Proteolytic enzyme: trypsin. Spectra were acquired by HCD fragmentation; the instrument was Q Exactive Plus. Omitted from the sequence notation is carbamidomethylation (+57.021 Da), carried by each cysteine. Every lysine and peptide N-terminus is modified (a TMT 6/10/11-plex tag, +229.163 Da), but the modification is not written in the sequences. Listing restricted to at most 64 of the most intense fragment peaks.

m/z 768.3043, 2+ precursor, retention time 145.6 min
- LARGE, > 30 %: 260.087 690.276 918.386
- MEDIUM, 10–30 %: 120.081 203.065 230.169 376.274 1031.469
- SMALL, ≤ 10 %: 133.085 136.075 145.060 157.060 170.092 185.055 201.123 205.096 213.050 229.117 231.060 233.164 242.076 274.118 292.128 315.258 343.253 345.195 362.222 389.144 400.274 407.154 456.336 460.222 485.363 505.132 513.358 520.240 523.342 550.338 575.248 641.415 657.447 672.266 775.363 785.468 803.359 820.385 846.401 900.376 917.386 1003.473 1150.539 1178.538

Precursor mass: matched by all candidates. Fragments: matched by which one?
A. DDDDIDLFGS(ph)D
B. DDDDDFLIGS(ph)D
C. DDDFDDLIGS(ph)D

Answer: A
The matched b and y ions number 9 for A, 5 for B and 4 for C.

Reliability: near certain
Peak annotations:
m/z 120.081: imm F
m/z 201.123: int DI-CO
m/z 203.065: y2-H3PO4
m/z 205.096: int FG
m/z 229.117: int DI
m/z 230.169: tag ion
m/z 231.060: int DD
m/z 260.087: y3-H3PO4
m/z 345.195: b1
m/z 407.154: y4-H3PO4
m/z 460.222: b2
m/z 505.132: y4
m/z 520.240: y5-H3PO4
m/z 575.248: b3
m/z 672.266: b4-H2O
m/z 690.276: b4
m/z 775.363: a5
m/z 803.359: b5
m/z 900.376: b6-H2O
m/z 918.386: b6
m/z 1003.473: a7
m/z 1031.469: b7
m/z 1150.539: a8
m/z 1178.538: b8